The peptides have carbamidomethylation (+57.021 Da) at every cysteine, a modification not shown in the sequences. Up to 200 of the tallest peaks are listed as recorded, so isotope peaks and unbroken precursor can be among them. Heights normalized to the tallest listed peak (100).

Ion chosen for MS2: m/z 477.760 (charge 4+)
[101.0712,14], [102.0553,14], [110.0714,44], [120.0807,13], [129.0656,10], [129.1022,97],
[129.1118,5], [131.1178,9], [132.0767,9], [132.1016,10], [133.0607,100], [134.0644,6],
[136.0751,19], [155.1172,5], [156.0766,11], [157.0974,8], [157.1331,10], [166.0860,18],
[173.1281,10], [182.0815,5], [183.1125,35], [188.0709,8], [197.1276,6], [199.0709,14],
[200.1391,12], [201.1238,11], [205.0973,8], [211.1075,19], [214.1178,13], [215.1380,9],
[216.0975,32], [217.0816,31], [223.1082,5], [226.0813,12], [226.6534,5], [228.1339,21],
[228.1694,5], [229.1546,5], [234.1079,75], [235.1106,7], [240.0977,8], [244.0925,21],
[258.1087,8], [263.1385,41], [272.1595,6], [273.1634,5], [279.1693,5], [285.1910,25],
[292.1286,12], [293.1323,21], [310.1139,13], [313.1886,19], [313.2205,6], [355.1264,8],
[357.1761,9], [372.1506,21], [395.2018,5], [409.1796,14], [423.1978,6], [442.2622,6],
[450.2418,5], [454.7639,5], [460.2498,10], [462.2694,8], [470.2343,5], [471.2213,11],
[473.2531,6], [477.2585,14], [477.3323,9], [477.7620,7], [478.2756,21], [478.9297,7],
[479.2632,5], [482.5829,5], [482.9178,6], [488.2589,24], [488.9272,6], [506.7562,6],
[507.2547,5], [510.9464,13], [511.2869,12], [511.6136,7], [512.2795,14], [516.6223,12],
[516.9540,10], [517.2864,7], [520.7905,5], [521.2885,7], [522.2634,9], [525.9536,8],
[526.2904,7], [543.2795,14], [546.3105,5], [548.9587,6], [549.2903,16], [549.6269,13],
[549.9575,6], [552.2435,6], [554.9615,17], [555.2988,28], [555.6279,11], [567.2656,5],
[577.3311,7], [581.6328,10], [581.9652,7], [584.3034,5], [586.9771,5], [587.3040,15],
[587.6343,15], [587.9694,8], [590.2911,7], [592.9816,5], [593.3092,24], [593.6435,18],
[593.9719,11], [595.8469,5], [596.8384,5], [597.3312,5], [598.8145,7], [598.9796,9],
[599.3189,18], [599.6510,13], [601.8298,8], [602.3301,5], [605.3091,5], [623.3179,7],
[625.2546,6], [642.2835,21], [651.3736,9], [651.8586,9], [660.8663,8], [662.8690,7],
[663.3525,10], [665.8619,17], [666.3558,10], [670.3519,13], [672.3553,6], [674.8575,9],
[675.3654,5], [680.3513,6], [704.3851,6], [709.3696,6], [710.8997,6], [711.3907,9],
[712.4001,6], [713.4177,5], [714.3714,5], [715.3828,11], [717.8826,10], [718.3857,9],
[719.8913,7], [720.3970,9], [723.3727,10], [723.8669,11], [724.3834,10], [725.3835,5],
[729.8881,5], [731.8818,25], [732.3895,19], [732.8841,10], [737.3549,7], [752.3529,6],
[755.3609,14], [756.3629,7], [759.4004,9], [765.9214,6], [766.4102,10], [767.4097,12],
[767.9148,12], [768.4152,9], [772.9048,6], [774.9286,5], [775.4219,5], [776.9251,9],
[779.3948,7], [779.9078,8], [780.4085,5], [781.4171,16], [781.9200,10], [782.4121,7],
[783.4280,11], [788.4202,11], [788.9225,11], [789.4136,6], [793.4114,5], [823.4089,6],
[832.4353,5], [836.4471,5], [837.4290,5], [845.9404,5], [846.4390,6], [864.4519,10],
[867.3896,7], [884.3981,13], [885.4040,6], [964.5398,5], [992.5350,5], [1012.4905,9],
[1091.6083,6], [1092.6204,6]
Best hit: LNEQVKAIKELGDHVTN [good, 90%]
Theoretical neutral mass: 1907.0112 Da
Share of listed intensity explained: 36%
Measured neutral mass: 1907.011 Da
Order not fixed by the main ion series: Q4-V5
Peaks accounted for:
- 101.0712: imm. Q
- 102.0553: imm. E
- 110.0714: imm. H
- 133.0607: y1
- 134.0644: y1 13C
- 200.1391: a2
- 211.1075: b2-NH3
- 216.0975: y2-H2O
- 217.0816: y2-NH3
- 228.1339: b2
- 234.1079: y2
- 235.1106: y2 13C
- 293.1323: y5++
- 310.1139: GDH internal
- 313.2205: KAI internal
- 357.1761: b3
- 372.1506: NEQ internal
- 409.1796: GDHV internal
- 423.1978: LGDH internal
- 442.2622: AIKE internal
- 470.2343: y4
- 471.2213: NEQV internal
- 473.2531: p-H2O++++
- 506.7562: y9++
- 507.2547: y9++ 13C
- 525.9536: b14+++
- 526.2904: b14+++ 13C
- 567.2656: b5-NH3
- 577.3311: b10++
- 584.3034: b5
- 590.2911: y11-NH3++
- 598.8145: y11++
- 598.9796: y16+++
- 599.3189: y16+++ 13C
- 599.6510: y16+++ 13C2
- 625.2546: y6-NH3
- 642.2835: y6
- 662.8690: y12++
- 710.8997: b13-H2O++
- 711.3907: b13-NH3++
- 719.8913: b13++
- 720.3970: b13++ 13C
- 737.3549: y7-H2O
- 755.3609: y7
- 756.3629: y7 13C
- 766.4102: b7-NH3
- 767.4097: y14-H2O++
- 767.9148: y14-NH3++
- 768.4152: y14-NH3++ 13C
- 779.9078: b14-NH3++
- 780.4085: b14-NH3++ 13C
- 783.4280: b7
- 788.4202: b14++
- 788.9225: b14++ 13C
- 832.4353: y15-NH3++
- 867.3896: y8-NH3
- 884.3981: y8
- 885.4040: y8 13C
- 1012.4905: y9

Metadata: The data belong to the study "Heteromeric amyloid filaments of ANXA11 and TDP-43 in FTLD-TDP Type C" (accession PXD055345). In terms of species, the sample is from Homo sapiens. Sample conditions: material: prefrontal cortex, sarkosyl-insoluble filament extract; clinical group: FTLD-TDP type C; extract: sarkosyl-insoluble, chymotrypsin digest; fraction: 2. Protease used: chymotrypsin. Spectra were recorded on Q Exactive Plus using HCD fragmentation.